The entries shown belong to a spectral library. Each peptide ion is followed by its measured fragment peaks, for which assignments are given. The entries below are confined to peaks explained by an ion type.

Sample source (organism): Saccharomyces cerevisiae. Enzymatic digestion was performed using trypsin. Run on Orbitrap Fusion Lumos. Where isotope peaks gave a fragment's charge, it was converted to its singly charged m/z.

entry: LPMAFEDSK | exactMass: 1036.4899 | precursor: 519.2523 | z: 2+
183.149: 10 a2
201.106: 19 internal PM-CO
203.086: 3 internal MA
211.144: 10 b2
216.135: 4 y2-H2O
229.101: 11 internal PM
234.145: 31 y2
300.138: 8 internal PMA
349.173: 5 y3
447.206: 3 internal PMAF
463.179: 4 internal AFED
478.215: 7 y4
625.284: 19 y5
691.277: 16 internal PMAFED
696.320: 52 y6
804.362: 5 b7
827.361: 70 y7
924.415: 100 y8
Estimated confidence: very strong, 99%

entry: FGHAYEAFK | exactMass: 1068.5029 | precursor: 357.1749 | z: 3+
294.182: 100 y2
342.157: 82 b3
365.219: 62 y3
413.194: 39 b4
476.251: 30 y4-H2O
494.262: 26 y4
657.326: 32 y5
728.362: 75 y6
Estimated confidence: very strong, 99%

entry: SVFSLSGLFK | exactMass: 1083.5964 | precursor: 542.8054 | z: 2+
187.108: 24 b2
201.123: 2 internal SL
207.112: 6 internal FS-CO
235.108: 3 internal FS
258.145: 3 internal LSG
261.159: 2 internal LF
294.181: 10 y2
334.176: 3 b3
464.288: 5 y4
551.320: 18 y5
664.403: 18 y6
733.429: 3 y7-H2O
751.435: 43 y7
880.492: 7 y8-H2O
898.504: 100 y8
Estimated confidence: very strong, 99%